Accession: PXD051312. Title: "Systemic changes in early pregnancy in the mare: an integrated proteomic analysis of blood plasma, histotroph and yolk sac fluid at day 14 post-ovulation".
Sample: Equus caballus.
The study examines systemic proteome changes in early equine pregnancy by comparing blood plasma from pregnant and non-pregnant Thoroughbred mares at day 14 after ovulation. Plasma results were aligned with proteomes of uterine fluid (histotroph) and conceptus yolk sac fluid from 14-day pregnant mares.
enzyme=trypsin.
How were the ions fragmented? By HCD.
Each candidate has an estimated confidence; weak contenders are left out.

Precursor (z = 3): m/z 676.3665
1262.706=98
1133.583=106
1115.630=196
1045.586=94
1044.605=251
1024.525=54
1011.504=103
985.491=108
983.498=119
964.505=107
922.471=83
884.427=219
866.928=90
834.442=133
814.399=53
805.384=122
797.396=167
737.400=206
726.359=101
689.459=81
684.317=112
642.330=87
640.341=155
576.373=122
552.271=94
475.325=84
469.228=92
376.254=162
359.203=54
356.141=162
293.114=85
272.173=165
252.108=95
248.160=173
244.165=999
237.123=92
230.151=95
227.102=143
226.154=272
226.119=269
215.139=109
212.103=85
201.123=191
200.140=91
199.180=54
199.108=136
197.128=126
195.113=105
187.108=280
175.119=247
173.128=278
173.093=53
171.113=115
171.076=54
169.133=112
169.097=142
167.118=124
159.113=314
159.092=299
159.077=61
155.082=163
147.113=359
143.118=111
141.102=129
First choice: VSLDVNHFAPEELTVKTK, 0.99
Elemental formula: C91H147N23O29
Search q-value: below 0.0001
Protein match: Heat shock protein beta-1 (HSPB1, A0A3Q2GTN6)
Protein positions: 101-118
Species: Equus caballus
Measured neutral mass: 2026.078 Da
Stretches of unproven order: L3-H7, P10-E12
Ion assignments: 147.113 is y1, 248.160 is y2, 376.254 is y3, 475.325 is y4, 576.373 is y5, 689.459 is y6, 1044.605 is y9, 1115.630 is y10, 1262.706 is y11, 964.505 is y17++, 187.108 is b2, 983.498 is b9, 726.359 is b13++, 230.151 is y2-H2O, 169.097 is b2-H2O, 159.113 is a2, 469.228 is int PEEL